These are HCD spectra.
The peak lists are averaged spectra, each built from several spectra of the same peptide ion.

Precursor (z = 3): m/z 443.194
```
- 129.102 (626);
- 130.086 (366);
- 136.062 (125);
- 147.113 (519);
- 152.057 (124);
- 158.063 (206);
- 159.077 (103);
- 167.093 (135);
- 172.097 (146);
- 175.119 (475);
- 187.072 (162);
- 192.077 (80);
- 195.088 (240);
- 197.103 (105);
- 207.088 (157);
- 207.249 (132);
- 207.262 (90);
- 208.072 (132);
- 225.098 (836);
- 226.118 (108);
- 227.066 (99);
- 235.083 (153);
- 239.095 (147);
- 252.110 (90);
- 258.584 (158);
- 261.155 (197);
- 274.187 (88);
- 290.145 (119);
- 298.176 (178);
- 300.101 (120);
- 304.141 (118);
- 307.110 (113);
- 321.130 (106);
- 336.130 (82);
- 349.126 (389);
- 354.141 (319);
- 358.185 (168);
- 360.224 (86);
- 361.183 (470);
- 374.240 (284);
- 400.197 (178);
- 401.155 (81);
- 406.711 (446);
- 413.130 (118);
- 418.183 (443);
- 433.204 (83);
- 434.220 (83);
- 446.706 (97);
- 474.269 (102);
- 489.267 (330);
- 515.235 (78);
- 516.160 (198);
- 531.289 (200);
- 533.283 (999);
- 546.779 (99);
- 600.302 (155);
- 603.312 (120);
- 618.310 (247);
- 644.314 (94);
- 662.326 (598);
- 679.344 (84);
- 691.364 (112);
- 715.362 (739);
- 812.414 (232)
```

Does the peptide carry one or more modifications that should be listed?
Yes, namely phosphorylation on H3.

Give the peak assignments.
715.36  y7
129.10  y1-H2O
147.11  y1
406.71  y8(2+)
130.09  y1-NH3
489.27  y5
374.24  y4
618.31  y6
812.41  y8
516.16  b4
358.19  y7(2+)
258.58  b4(2+)
600.30  y6-H2O
307.11  b5(2+)

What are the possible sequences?
#1 PSH(ph)NPPEDGGIK (confidence 99%)

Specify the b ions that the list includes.
b4 and b5.

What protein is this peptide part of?
Phosphoglucomutase (pgm, P36938), residues 145 to 156.

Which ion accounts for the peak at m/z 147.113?
The ion y1 gives the peak at m/z 147.113; it corresponds to the last residue (K), charge 1+.